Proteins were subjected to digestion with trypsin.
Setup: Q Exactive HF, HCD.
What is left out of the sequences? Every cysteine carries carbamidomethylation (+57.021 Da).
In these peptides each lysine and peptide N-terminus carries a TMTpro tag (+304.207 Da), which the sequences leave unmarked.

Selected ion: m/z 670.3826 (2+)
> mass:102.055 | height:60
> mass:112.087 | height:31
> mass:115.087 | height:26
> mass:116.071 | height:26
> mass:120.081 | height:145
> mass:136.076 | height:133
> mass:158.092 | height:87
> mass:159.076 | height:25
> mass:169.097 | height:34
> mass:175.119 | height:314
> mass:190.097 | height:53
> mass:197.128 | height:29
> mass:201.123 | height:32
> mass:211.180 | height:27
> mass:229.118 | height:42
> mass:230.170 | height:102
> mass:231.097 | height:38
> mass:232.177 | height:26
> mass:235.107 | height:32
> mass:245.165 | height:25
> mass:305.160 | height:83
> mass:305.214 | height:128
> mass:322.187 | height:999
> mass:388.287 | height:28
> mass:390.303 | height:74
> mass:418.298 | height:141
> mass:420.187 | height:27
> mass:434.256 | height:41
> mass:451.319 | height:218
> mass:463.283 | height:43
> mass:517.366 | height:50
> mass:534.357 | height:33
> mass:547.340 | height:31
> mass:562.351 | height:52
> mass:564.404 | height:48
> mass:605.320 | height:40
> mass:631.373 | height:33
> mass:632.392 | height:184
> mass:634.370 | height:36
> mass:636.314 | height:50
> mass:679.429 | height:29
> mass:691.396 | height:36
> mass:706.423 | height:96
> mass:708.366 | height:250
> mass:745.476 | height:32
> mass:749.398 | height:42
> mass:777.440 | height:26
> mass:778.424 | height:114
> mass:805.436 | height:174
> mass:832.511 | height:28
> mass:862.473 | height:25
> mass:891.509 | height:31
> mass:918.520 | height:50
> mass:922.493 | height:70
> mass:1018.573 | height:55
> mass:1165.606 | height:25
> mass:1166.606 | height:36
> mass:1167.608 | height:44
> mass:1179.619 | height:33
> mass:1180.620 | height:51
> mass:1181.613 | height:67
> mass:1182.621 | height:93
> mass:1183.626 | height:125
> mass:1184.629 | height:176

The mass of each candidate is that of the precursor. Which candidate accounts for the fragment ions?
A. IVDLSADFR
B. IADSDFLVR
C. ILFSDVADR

A
Matched fragment ions of the b and y series: 9 for A, 3 for B and 2 for C.

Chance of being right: 0.99
Identified fragments: 112.09: R-NH3 immonium, 120.08: F immonium, 158.09: y1-NH3, 159.08: internal-SA, 175.12: y1, 201.12: internal-LS, 229.12: internal-DL, 305.16: y2-NH3, 305.21: tag ion, 322.19: y2, 390.30: a1, 418.30: b1, 420.19: y3-NH3, 517.37: b2, 632.39: b3, 708.37: y6, 745.48: b4, 832.51: b5, 1018.57: b7
Apparently also in the isolation window: ELSGNLLTEADLK/3 at m/z 671.06, with 451.32: y1, 547.34: b2, 564.40: y2, 634.37: b3, 679.43: y3, 691.40: b4, 805.44: b5, 918.52: b6